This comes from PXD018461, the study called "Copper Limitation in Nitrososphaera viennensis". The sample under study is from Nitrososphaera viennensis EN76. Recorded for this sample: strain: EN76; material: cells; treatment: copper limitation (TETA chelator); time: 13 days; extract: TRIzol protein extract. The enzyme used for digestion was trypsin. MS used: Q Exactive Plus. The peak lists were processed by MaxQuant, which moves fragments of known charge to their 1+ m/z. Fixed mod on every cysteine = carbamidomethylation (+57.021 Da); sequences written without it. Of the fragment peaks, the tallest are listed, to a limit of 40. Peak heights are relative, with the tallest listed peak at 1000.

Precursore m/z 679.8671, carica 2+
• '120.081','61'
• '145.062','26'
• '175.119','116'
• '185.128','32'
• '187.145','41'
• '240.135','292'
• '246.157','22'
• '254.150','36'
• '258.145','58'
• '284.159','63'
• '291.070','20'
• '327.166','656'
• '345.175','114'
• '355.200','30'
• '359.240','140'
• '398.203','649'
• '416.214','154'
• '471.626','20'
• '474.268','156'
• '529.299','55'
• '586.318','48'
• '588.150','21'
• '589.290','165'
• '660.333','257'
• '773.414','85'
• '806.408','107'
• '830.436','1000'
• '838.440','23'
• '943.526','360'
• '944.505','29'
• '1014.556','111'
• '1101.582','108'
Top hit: [+43.0058]-TLSALGLADDLAR
Confidence: 0.90
Modified residues: carbamylation on the N-terminus; Mass error: -0.4 ppm; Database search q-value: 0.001; Protein match: 50S ribosomal protein L4p (rpl4p, A0A060HNB3); Protein positions: 169-181; Measured neutral mass: 1357.720 Da
Annotation: 830.436 [y8] | 327.166 [b3-H2O] | 398.203 [b4-H2O] | 943.526 [y9] | 240.135 [b2-H2O] | 660.333 [y6] | 589.290 [y5] | 474.268 [y4] | 416.214 [b4] | 359.240 [y3] | 175.119 [y1] | 345.175 [b3] | 1014.556 [y10] | 1101.582 [y11] | 773.414 [y7] | 258.145 [b2] | 529.299 [b5] | 586.318 [b6] | 185.128 [AL internal] | 145.062 [b1] | 246.157 [y2]